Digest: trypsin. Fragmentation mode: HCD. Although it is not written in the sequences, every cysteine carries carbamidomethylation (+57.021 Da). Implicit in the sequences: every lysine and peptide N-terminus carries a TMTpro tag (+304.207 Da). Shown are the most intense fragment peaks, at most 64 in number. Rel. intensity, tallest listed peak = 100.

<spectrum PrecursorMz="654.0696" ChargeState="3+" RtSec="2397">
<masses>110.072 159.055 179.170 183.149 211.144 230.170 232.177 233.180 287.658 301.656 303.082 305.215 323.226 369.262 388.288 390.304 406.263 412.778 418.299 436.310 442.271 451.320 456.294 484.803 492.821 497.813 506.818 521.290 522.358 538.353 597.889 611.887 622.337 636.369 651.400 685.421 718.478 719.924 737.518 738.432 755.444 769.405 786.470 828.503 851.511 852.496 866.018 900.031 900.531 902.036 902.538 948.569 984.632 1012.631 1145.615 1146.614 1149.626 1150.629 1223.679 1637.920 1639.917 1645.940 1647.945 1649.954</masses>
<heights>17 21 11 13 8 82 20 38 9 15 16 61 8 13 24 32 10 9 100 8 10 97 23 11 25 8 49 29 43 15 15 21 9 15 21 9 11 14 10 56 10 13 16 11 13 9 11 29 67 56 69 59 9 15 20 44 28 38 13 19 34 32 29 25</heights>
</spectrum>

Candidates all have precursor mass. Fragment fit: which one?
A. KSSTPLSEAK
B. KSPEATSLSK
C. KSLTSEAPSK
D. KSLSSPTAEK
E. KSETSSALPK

Option A: KSSTPLSEAK. b and y ions that find a matching peak: 16 for A, 7 for B, 7 for C, 7 for D and 6 for E.

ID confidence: 0.99
Fragment assignments: 451.320 y1 | 305.215 tag ion | 948.569 y6 | 738.432 y4 | 506.818 b4++ | 522.358 y2 | 456.294 b3++ | 651.400 y3 | 611.887 b6++ | 1012.631 b4 | 719.924 b8++ | 1223.679 y9 | 369.262 b1++ | 851.511 y5 | 755.444 b9++ | 737.518 b1 | 984.632 a4 | 412.778 b2++ | 497.813 b4-H2O++